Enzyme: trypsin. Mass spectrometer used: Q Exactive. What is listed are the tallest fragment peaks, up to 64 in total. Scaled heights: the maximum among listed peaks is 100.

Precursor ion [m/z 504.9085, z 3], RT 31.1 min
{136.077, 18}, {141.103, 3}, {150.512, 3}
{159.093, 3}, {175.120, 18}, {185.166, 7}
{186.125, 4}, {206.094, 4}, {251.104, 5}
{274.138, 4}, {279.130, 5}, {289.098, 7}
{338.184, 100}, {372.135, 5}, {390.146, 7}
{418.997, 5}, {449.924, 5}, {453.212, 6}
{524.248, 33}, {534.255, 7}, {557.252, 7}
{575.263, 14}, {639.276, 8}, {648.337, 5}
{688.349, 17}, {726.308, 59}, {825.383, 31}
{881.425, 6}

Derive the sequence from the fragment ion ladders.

The precursor at m/z 504.9085, charge 3+, has a neutral mass of 1511.704 Da.

y ions read from the C-terminal end; the starting point is water plus a proton (19.018):
y1 175.120: +156.102 = R
y2 338.184: +163.064 = Y
y3 453.212: +115.028 = D
y4 524.248: +71.036 = A
y5 639.276: +115.028 = D
y6 726.308: +87.032 = S
y7 825.383: +99.075 = V
Mass difference, last y ion to MH+: 687.33 = an unread stretch

Beginning at a proton (1.007), read the b ions from the N-terminus:
b1 186.125: +185.118 = K with the terminal +57.02
b? 575.263: +389.138 = an unread stretch
b? 688.349: +113.086 = L/I

So far the sequence reads [+57.0215]-K[389.138]LVSDADYR, with masses in place of the unread parts. Each L may be isoleucine.

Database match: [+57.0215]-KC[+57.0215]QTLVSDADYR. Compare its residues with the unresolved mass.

Gap 389.138 -> C[+57.0215]QT (389.137)
Whole peptide: calculated 1511.704 Da, measured 1511.704.

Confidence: 0.85
Marked peaks:
ion	m/z
immonium Y	136.08
y(1)	175.12
b(1)	186.13
b(4)-H2O++	279.13
internal-C[+57.0215]Q	289.10
y(2)	338.18
internal-C[+57.0215]QT-H2O	372.14
internal-C[+57.0215]QT	390.15
y(3)	453.21
y(4)	524.25
b(4)-H2O	557.25
b(4)	575.26
y(5)	639.28
b(5)	688.35
y(6)	726.31
y(7)	825.38